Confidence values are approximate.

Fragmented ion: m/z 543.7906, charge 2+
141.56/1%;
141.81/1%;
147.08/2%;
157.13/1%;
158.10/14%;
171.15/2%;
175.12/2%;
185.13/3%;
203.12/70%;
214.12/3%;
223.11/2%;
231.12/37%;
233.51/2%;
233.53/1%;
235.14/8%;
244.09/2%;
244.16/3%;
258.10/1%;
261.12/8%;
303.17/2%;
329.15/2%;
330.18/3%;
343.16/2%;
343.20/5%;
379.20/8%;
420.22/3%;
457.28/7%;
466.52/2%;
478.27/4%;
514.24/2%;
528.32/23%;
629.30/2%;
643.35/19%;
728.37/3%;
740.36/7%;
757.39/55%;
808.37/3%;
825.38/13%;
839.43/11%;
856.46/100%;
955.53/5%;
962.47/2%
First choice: MVVNDAGRPK
Estimated confidence: very high, 99%
Modified residues: none; Theoretical neutral mass: 1085.5652 Da; Precursor mass error: +1.4 ppm; Species: Homo sapiens; Observed mass: 1085.567 Da; Residues whose order the peaks leave open: G7-R8, P9-K10
Peak labels:
  203.12 a2
  214.12 internal-VN
  231.12 b2
  244.09 internal-DAG
  244.16 y2
  329.15 internal-VND
  330.18 b3
  379.20 y7 2+
  420.22 y8-NH3 2+
  457.28 y4
  478.27 y9 2+
  528.32 y5
  643.35 y6
  740.36 y7-NH3
  757.39 y7
  839.43 y8-NH3
  856.46 y8
  955.53 y9

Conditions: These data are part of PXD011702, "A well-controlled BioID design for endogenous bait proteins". Organism(s): Homo sapiens. The study develops a BioID proximity-labelling design for endogenous p53 in which a T2A-BirA* module is knocked into the TP53 locus and a base editor converts T2A cleavage into a p53-BirA* fusion, giving isogenic control and bait populations. Endogenous-design samples are compared with forced overexpression of p53-BirA* and parental controls by label-free quantification after doxorubicin treatment, in biological triplicate. HCT116 cells, doxorubicin 1 µM and biotin 50 µM for 24 h, RIPA lysis, streptavidin bead enrichment of biotinylated proteins, on-bead trypsin digestion, label-free LC-MS/MS on Q Exactive (HCD). Recorded for this sample: strain: HCT116; material: cells; treatment: doxorubicin and biotin; dose: doxorubicin 1 µM; biotin 50 µM; time: 24 h; medium: McCoy's 5A with dialyzed FBS; extract: streptavidin enrichment of biotinylated proteins. The proteins had been digested by trypsin. MS instrument: Q Exactive. Processing: isotope clusters collapsed and converted to charge 1; other peaks left as measured.